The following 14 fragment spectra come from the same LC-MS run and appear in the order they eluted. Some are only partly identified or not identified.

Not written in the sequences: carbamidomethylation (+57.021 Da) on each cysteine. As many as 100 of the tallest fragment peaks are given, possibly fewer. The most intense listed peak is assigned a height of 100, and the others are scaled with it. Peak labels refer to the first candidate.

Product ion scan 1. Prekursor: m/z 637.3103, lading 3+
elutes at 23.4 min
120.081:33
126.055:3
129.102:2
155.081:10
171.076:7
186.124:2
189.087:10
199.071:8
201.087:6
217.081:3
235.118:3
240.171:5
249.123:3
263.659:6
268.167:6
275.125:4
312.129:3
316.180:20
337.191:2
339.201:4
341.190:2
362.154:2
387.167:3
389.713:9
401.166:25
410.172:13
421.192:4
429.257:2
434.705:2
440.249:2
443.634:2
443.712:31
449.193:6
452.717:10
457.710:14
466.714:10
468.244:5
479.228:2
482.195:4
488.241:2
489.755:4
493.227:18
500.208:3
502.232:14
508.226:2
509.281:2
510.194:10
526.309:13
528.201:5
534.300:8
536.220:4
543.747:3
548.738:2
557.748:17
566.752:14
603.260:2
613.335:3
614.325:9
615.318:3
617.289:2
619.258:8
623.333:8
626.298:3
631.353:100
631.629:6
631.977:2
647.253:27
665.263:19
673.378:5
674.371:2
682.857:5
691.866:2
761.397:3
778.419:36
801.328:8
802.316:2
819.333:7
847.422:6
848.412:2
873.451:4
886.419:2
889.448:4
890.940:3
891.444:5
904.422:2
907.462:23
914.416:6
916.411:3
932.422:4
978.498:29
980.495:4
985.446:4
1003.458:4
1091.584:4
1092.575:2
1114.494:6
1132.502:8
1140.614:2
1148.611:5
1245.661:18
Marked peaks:
778.42  y6+
389.71  y6++
907.46  y7+ +E
978.50  y8+ +A
489.76  y8++
1091.58  y9+ +L
129.10  y1-H2O+
761.40  y6-NH3+
889.45  y7-H2O+
Best match: SN(deam)DPVAYALAEM(ox)LKENK - 25%

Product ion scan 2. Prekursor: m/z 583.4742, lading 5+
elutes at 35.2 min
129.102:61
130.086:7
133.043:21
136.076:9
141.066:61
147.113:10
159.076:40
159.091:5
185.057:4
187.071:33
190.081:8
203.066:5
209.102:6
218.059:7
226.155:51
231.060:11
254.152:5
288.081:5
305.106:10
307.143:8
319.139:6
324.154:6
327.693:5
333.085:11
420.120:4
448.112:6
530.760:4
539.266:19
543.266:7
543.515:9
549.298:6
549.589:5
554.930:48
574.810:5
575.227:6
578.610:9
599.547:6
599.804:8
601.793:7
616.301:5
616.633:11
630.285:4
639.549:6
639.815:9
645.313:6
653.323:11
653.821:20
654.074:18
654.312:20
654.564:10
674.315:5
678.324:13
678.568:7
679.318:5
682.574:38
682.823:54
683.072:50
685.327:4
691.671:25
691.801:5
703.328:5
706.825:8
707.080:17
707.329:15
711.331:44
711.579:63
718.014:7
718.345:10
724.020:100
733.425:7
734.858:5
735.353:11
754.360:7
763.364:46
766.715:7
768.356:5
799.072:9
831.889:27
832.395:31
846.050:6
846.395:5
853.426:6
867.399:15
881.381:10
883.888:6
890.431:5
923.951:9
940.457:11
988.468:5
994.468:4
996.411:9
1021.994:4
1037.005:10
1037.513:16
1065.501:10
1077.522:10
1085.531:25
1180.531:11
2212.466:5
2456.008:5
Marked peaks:
147.11  y1+ +K
307.14  y2+ +C
754.36  y5+ +RYQ
853.43  y6+ +V
940.46  y7+ +S
1077.52  y8+ +H
539.27  y8++
653.32  y10++ +VE
734.86  y11++ +Y
763.36  y12++ +G
831.89  y13++ +H
554.93  y13+++
867.40  y14++ +A
578.61  y14+++
923.95  y15++ +I
616.30  y15+++
988.47  y16++ +E
1037.01  y17++ +P
691.67  y17+++
1085.53  y18++ +P
724.02  y18+++
766.72  y19+++ +K
799.07  y20+++ +P
187.07  b2+ +AD
1180.53  b11+
129.10  y1-H2O+
130.09  y1-NH3+
530.76  y8-NH3++
159.08  a2+
288.08  int. DDG
324.15  int. PPE
333.09  int. DGC
448.11  int. DDGC
133.04  imm(C(cam))
136.08  imm(Y)
616.63  y15+++ isotope
832.40  y13++ isotope
1037.51  y17++ isotope
Best match: ADDGCPKPPEIAHGYVEHSVRYQCK - 99%
Chemical formula: C125H189N37O40S2

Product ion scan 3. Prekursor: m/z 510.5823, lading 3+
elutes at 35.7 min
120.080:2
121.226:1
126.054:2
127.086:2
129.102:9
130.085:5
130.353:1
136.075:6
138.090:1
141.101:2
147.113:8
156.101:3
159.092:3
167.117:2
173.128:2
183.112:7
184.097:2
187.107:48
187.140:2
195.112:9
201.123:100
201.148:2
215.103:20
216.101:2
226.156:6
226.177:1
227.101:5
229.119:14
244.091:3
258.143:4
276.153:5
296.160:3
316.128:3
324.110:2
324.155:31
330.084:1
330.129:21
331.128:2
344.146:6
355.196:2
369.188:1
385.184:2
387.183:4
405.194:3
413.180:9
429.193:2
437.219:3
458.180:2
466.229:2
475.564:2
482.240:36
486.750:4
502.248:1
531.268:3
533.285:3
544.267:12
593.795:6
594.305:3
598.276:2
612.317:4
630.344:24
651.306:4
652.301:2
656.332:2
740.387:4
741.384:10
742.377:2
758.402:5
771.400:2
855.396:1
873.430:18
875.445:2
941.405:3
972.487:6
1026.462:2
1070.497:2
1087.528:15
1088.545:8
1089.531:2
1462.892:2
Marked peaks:
147.11  y1+ +K
276.15  y2+ +E
405.19  y3+ +E
533.29  y4+ +K
630.34  y5+ +P
758.40  y6+ +Q
873.43  y7+ +D
437.22  y7++
972.49  y8+ +V
486.75  y8++
1087.53  y9+ +D
544.27  y9++
593.80  y10++ +V
651.31  y11++ +D
229.12  b2+ +DL
344.15  b3+ +D
129.10  y1-H2O+
130.09  y1-NH3+
258.14  y2-H2O+
387.18  y3-H2O+
740.39  y6-H2O+
741.38  y6-NH3+
1070.50  y9-NH3+
201.12  a2+
187.11  int. DV-CO
215.10  int. DV
226.16  int. PK
244.09  int. DQ
330.13  int. DVD
355.20  int. PKE
Best match: DLDVDVDQPKEEK - 99%
Chemical formula: C64H104N16O27

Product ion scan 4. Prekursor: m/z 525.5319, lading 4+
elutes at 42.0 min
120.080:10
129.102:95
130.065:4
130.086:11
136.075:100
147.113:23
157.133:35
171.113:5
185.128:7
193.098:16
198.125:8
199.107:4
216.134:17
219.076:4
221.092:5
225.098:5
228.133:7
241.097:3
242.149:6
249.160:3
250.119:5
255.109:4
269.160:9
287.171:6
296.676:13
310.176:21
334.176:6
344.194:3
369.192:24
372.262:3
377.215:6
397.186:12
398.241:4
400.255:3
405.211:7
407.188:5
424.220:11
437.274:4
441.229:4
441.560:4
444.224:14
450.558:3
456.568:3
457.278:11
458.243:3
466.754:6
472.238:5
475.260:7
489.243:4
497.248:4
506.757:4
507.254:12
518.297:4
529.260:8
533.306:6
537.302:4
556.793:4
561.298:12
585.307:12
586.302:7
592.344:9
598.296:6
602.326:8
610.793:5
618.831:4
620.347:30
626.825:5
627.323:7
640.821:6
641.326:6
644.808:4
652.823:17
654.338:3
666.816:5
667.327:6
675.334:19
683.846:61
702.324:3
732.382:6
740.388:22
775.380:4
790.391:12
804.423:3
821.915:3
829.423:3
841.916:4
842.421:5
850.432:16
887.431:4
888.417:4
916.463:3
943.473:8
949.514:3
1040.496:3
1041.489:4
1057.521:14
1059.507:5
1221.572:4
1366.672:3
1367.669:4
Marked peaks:
147.11  y1+ +K
310.18  y2+ +Y
424.22  y3+ +N
537.30  y4+ +L
949.51  y7+ +QRQ
475.26  y7++
556.79  y8++ +Y
585.31  y9++ +G
626.83  y10++ +T(-h2o)
1366.67  y11+ +N
683.85  y11++
740.39  y12++ +L
821.92  y13++ +Y
850.43  y14++ +G
216.13  b2+ +SK
287.17  b3+ +A
400.26  b4+ +I
457.28  b5+ +G
620.35  b6+ +Y
129.10  y1-H2O+
130.09  y1-NH3+
407.19  y3-NH3+
466.75  y7-NH3++
675.33  y11-NH3++
841.92  y14-NH3++
198.13  b2-H2O+
199.11  b2-NH3+
602.33  b6-H2O+
372.26  a4+
592.34  a6+
157.13  int. AI-CO
171.11  int. IG
185.13  int. AI
193.10  int. GY-CO
221.09  int. GY
228.13  int. LN
242.15  int. QL
255.11  int. NT(-h2o)G
334.18  int. IGY
405.21  int. AIGY
136.08  imm(Y)
627.32  y10++ isotope
842.42  y14-NH3++ isotope
1367.67  y11+ isotope
Best match: SKAIGYLNT(-h2o)GYQRQLNYK - 90%
Chemical formula: C95H147N27O27

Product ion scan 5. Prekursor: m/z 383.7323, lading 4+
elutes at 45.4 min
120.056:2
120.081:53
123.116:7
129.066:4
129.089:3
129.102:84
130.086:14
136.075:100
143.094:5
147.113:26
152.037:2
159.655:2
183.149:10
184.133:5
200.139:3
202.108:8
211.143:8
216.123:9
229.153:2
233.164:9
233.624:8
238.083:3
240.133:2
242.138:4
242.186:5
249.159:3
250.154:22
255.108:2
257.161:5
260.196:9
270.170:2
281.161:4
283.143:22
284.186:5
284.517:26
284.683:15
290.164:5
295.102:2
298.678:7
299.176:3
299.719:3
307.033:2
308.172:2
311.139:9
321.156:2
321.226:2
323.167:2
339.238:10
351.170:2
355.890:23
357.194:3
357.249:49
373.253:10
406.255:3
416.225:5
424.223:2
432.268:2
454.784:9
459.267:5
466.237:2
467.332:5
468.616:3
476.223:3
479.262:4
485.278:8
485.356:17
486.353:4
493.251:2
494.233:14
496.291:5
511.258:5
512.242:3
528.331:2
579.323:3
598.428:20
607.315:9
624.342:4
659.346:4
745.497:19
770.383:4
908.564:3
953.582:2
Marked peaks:
147.11  y1+ +K
260.20  y2+ +L
357.25  y3+ +P
598.43  y5+ +IK
299.72  y5++
745.50  y6+ +F
373.25  y6++
908.56  y7+ +Y
454.78  y7++
468.62  y12+++
129.07  b2+ +GA
257.16  b3+ +K
511.26  b6+ +QS(-h2o)G
624.34  b7+ +L
129.10  y1-H2O+
130.09  y1-NH3+
242.19  y2-H2O+
339.24  y3-H2O+
467.33  y4-H2O+
240.13  b3-NH3+
120.08  b3-H2O++
493.25  b6-H2O+
494.23  b6-NH3+
607.32  b7-NH3+
770.38  b8-NH3+
579.32  b11-H2O++
183.15  int. PL-CO
200.14  int. AK
211.14  int. PL
255.11  int. QS(-h2o)G
283.14  int. YF-CO
311.14  int. YF
424.22  int. LYF
136.08  imm(Y)
Best match: GAKQS(-h2o)GLYFIKPLK - 85%
Chemical formula: C74H118N18O17

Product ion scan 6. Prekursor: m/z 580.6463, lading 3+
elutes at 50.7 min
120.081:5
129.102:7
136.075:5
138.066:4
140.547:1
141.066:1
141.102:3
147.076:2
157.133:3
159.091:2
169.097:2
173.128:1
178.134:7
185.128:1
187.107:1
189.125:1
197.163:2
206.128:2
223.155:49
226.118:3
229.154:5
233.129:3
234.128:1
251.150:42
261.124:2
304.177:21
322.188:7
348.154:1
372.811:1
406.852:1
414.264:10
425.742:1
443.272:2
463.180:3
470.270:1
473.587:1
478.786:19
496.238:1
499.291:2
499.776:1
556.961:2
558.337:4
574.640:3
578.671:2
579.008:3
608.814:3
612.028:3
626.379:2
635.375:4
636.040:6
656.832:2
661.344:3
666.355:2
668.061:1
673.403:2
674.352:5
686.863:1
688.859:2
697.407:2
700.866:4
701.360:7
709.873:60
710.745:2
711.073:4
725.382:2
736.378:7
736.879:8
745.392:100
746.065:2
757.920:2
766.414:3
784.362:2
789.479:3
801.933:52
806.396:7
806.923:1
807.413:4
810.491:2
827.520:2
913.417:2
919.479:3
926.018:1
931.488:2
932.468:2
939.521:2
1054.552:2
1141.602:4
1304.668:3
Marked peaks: no assignments
Best match: unidentified

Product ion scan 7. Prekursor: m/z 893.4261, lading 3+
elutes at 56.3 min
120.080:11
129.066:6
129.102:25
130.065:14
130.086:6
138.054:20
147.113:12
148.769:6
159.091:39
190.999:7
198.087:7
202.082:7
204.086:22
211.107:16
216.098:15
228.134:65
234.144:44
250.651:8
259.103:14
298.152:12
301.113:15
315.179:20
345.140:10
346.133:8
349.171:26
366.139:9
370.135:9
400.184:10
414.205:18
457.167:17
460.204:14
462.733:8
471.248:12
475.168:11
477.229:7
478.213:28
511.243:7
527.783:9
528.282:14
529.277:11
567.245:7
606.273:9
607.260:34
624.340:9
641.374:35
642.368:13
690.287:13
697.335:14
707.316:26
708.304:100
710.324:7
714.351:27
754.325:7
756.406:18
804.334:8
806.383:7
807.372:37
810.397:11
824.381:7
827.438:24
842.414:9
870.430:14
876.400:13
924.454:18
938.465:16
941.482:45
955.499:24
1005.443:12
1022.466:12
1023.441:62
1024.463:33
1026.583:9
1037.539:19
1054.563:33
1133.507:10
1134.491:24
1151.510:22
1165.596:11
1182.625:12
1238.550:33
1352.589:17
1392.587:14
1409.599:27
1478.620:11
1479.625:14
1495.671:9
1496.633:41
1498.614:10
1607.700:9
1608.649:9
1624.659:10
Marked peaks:
147.11  y1+ +K
234.14  y2+ +S
349.17  y3+ +D
478.21  y4+ +Q(deam)
607.26  y5+ +E
708.30  y6+ +T
807.37  y7+ +V
1023.44  y9+ +ES
1151.51  y10+ +Q
1238.55  y11+ +S
1352.59  y12+ +N
1409.60  y13+ +G
1496.63  y14+ +S
228.13  b2+ +VQ
641.37  b5+ +WKV
756.41  b6+ +D
870.43  b7+ +N
941.48  b8+ +A
471.25  b8++
1054.56  b9+ +L
527.78  b9++
1182.63  b10+ +Q
129.10  y1-H2O+
130.09  y1-NH3+
460.20  y4-H2O+
690.29  y6-H2O+
876.40  y8-H2O+
1005.44  y9-H2O+
1133.51  y10-H2O+
1134.49  y10-NH3+
567.25  y10-H2O++
1392.59  y13-NH3+
1478.62  y14-H2O+
1479.63  y14-NH3+
804.33  y15-NH3++
211.11  b2-NH3+
624.34  b5-NH3+
924.45  b8-NH3+
462.73  b8-NH3++
1037.54  b9-NH3+
1165.60  b10-NH3+
198.09  int. QS-H2O
202.08  int. NS
216.10  int. QS
259.10  int. SGN
301.11  int. DNA
315.18  int. WK
345.14  int. SQE
346.13  int. SGNS
400.18  int. VDNA
475.17  int. TEQ(deam)D
529.28  int. WKVD
159.09  imm(W)
Best match: VQWKVDNALQSGNSQESVTEQ(deam)DSK - 95%
Chemical formula: C111H176N32O45

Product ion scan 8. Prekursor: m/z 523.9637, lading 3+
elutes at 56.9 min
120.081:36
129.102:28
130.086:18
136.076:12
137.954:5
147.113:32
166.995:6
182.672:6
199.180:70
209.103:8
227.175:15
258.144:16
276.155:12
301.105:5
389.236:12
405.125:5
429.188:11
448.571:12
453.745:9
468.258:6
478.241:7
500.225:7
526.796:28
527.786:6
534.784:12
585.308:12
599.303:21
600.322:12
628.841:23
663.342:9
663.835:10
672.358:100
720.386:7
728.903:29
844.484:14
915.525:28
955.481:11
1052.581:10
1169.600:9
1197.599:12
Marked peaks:
147.11  y1+ +K
276.16  y2+ +E
389.24  y3+ +L
844.48  y7+
915.53  y8+ +A
1052.58  y9+ +H
526.80  y9++
600.32  y10++ +F
628.84  y11++ +G
672.36  y12++ +S
448.57  y12+++
728.90  y13++ +L
227.18  b2+ +LL
129.10  y1-H2O+
130.09  y1-NH3+
258.14  y2-H2O+
663.34  y12-H2O++
663.84  y12-NH3++
720.39  y13-NH3++
199.18  a2+
209.10  int. HA
429.19  int. SGFH
120.08  imm(F)
Best match: LLSGFHALRADLEK - 99%
Chemical formula: C71H116N20O20

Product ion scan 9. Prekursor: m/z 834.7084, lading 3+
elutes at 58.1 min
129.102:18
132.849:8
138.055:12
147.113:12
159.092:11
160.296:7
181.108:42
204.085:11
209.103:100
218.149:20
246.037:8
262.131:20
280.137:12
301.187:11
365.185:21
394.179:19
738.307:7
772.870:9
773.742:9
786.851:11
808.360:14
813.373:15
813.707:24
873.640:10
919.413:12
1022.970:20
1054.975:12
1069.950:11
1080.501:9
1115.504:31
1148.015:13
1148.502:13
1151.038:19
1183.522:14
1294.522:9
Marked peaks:
147.11  y1+ +K
218.15  y2+ +A
365.19  y3+ +M(ox)
1115.50  y9+
1054.98  y17++
209.10  b2+ +HA
280.14  b3+ +A
394.18  b4+ +N
786.85  b14++
129.10  y1-H2O+
301.19  y3-CH4SO+
1022.97  y17-CH4SO++
262.13  b3-H2O+
181.11  a2+
813.37  p-CH4SO+++
159.09  imm(W)
813.71  p-CH4SO+++ isotope
Best match: HAANPNGRYYWGGQYTWDM(ox)AK - 85%
Chemical formula: C113H152N32O32S

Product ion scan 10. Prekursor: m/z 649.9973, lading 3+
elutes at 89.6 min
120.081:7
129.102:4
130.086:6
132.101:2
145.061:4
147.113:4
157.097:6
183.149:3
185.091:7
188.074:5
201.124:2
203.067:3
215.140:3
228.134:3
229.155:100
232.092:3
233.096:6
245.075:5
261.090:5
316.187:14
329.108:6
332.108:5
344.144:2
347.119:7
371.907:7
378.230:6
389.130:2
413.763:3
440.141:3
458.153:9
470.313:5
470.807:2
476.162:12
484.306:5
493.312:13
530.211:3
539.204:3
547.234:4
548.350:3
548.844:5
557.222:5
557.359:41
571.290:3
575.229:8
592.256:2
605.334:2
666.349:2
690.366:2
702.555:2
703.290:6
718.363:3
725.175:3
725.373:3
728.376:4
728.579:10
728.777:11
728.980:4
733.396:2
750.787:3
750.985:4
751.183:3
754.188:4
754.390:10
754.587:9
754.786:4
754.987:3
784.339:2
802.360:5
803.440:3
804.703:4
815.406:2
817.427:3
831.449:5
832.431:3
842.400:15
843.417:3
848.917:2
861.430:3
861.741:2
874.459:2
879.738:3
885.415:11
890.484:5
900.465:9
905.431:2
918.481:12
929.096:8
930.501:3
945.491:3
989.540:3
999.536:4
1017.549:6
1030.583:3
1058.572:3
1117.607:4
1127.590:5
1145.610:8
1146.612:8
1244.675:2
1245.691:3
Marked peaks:
132.10  y1+ +I
229.16  y2+ +P
316.19  y3+ +S
1146.61  y10+
1245.69  y11+ +V
145.06  b2+ +SG
232.09  b3+ +S
347.12  b4+ +D
476.16  b5+ +E
575.23  b6+ +V
703.29  b7+ +Q
802.36  b8+ +V
329.11  b4-H2O+
458.15  b5-H2O+
557.22  b6-H2O+
784.34  b8-H2O+
547.23  a6+
332.11  int. SDE
344.14  int. DEV
389.13  int. GSDE
120.08  imm(F)
Best match: SGSDEVQVGQQRTFISPI - 99%
Chemical formula: C83H134N24O30

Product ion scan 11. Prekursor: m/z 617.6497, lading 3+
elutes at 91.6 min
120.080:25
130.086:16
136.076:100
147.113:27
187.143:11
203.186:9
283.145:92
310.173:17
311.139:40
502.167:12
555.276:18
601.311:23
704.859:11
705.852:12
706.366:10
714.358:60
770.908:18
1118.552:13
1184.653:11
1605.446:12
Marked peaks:
147.11  y1+ +K
310.17  y2+ +Y
555.28  y5+ +SGT
601.31  y10++
714.36  y12++ +PE
770.91  y13++ +I
311.14  b2+ +YF
130.09  y1-NH3+
705.85  y12-NH3++
283.15  a2+
120.08  imm(F)
136.08  imm(Y)
Best match: YFIPEVRIYDSGTYK - 90%
Chemical formula: C88H127N19O25

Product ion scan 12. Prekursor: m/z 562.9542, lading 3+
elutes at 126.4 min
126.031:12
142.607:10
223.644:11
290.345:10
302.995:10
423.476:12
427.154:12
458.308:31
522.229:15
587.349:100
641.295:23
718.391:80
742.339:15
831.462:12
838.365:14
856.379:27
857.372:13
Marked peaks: no assignments
Best match: no peptide assigned

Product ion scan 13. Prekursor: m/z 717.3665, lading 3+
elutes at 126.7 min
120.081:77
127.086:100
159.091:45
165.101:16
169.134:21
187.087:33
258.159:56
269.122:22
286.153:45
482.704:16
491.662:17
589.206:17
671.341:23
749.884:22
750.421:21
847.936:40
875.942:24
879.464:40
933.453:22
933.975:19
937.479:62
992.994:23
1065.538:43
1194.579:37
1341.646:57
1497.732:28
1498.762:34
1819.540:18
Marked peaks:
750.42  y7+
879.46  y8+ +E
1065.54  y9+ +W
1194.58  y10+ +E
1341.65  y11+ +F
1497.73  y13+ +GV
875.94  y16++ +GPV
286.15  b2+ +VW
258.16  a2+
269.12  int. NGP
120.08  imm(F)
159.09  imm(W)
Best match: VWNGPVGVFEWEAFARGTK - 90%
Chemical formula: C102H144N26O26

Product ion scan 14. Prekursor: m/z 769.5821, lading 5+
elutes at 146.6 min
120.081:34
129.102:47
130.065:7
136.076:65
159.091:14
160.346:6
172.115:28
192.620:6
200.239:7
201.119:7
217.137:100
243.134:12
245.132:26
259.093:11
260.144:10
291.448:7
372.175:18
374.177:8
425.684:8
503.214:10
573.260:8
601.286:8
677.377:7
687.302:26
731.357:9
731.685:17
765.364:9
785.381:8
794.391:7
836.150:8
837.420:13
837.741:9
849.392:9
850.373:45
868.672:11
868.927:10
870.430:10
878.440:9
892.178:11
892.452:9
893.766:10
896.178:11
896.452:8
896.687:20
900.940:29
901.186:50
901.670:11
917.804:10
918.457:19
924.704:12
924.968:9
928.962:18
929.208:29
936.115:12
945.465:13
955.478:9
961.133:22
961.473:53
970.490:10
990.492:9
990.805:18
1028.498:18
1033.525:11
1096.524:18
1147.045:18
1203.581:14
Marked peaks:
573.26  y5+
687.30  y6+ +N
850.37  y7+ +Y
425.68  y7++
970.49  y16++
1147.05  y19++ +THD
1203.58  y20++ +L
936.12  y24+++
990.49  y25+++ +Y
245.13  b2+ +ML
374.18  b3+ +E
503.21  b4+ +E
1096.52  b19++
731.36  b19+++
837.74  b21+++ +RY
961.13  b24+++ +LQE
129.10  y1-H2O+
918.46  y15-NH3++
961.47  y16-H2O++
217.14  a2+
243.13  int. LE
259.09  int. EE
372.18  int. LEE
136.08  imm(Y)
731.69  b19+++ isotope
Best match: MLEEIMKYEASILTHDSSIRYLQEIYNSN(-nh3)NQK - 15%; MLEEIMKYEASILTHDSSIRYLQEIYNSNN(-nh3)QK - 15%; MLEEIMKYEASILTHDSSIRYLQEIYNSNNQ(-nh3)K - 5%
The site of the modification is ambiguous.

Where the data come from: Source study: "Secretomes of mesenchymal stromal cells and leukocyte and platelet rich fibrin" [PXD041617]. Organism of origin: Homo sapiens. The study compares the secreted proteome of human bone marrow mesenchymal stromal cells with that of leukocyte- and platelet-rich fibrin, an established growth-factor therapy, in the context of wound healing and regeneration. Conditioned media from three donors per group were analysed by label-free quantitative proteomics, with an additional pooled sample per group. Recorded for this sample: material: L-PRF conditioned medium; extract: conditioned medium, 3 kDa ultrafiltration. The proteins underwent trypsin digestion. Recorded with HCD fragmentation (instrument: LTQ Orbitrap Elite).